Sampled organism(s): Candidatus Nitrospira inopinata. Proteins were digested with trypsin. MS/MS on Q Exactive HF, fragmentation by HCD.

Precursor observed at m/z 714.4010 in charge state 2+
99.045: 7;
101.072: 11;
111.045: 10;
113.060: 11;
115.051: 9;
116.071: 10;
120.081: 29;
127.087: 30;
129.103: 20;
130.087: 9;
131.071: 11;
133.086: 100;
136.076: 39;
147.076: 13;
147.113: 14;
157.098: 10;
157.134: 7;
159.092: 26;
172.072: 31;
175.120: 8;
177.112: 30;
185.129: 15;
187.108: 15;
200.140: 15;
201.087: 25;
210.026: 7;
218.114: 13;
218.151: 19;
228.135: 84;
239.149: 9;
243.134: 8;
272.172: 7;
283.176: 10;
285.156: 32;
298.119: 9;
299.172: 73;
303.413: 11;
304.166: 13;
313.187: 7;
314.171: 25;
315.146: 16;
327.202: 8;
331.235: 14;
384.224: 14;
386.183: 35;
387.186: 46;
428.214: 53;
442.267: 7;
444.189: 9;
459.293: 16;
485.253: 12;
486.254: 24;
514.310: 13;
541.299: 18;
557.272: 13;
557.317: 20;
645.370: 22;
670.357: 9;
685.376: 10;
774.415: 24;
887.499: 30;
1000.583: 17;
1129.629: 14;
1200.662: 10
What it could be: {"(+43.01)-ALAELIEWQIAK": 0.90}
Mods: carbamylation on the N-terminus; Chemical formula: C66H106N16O19; Mass error: +3.8 ppm; Observed mass: 1426.787 Da
Fragment matches:
99.045: 7 = unknown;
101.072: 11 = immonium Q;
111.045: 10 = unknown;
113.060: 11 = unknown;
115.051: 9 = b1;
116.071: 10 = unknown;
120.081: 29 = unknown;
127.087: 30 = unknown;
129.103: 20 = y1-H2O;
130.087: 9 = y1-NH3;
131.071: 11 = unknown;
133.086: 100 = unknown;
136.076: 39 = unknown;
147.076: 13 = unknown;
147.113: 14 = y1;
157.098: 10 = unknown;
157.134: 7 = unknown;
159.092: 26 = immonium W;
172.072: 31 = unknown;
175.120: 8 = unknown;
177.112: 30 = unknown;
185.129: 15 = unknown;
187.108: 15 = unknown;
200.140: 15 = a2;
201.087: 25 = unknown;
210.026: 7 = unknown;
218.114: 13 = unknown;
218.151: 19 = y2;
228.135: 84 = b2;
239.149: 9 = unknown;
243.134: 8 = unknown;
272.172: 7 = unknown;
283.176: 10 = unknown;
285.156: 32 = unknown;
298.119: 9 = unknown;
299.172: 73 = b3;
303.413: 11 = unknown;
304.166: 13 = unknown;
313.187: 7 = internal QIA;
314.171: 25 = internal LAE;
315.146: 16 = unknown;
327.202: 8 = unknown;
331.235: 14 = y3;
384.224: 14 = unknown;
386.183: 35 = unknown;
387.186: 46 = unknown;
428.214: 53 = b4;
442.267: 7 = y4-NH3;
444.189: 9 = internal EWQ;
459.293: 16 = y4;
485.253: 12 = unknown;
486.254: 24 = unknown;
514.310: 13 = unknown;
541.299: 18 = b5;
557.272: 13 = internal IEWQ;
557.317: 20 = unknown;
645.370: 22 = y5;
670.357: 9 = unknown;
685.376: 10 = unknown;
774.415: 24 = y6;
887.499: 30 = y7;
1000.583: 17 = y8;
1129.629: 14 = y9;
1200.662: 10 = y10